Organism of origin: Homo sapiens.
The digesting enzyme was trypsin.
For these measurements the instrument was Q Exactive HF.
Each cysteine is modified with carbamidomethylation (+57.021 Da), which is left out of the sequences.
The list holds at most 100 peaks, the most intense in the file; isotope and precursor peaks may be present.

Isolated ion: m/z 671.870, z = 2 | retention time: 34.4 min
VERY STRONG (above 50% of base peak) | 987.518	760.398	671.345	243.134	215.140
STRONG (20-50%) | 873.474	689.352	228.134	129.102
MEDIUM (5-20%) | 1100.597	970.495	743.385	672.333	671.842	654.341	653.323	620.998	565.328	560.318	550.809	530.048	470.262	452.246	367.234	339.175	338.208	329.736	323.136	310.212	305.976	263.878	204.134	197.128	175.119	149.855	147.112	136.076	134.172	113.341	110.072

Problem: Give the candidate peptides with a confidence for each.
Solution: ELLNLAENNKGK, 99%

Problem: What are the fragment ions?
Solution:
ion	m/z
a2	215.140
y7	760.398
b2	243.134
y9	987.518
internal LN	228.134
y8	873.474
y1-H2O	129.102
y6	689.352
y2	204.134
y1	147.112
y5	560.318
y10	1100.597
b4-H2O	452.246
y10++	550.809
y9-NH3	970.495
b5-H2O	565.328
b3-H2O	338.208
b4	470.262

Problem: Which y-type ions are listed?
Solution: y1, y2, y5, y6, y7, y8, y9 and y10.

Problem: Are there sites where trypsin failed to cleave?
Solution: The count is 1, after K10.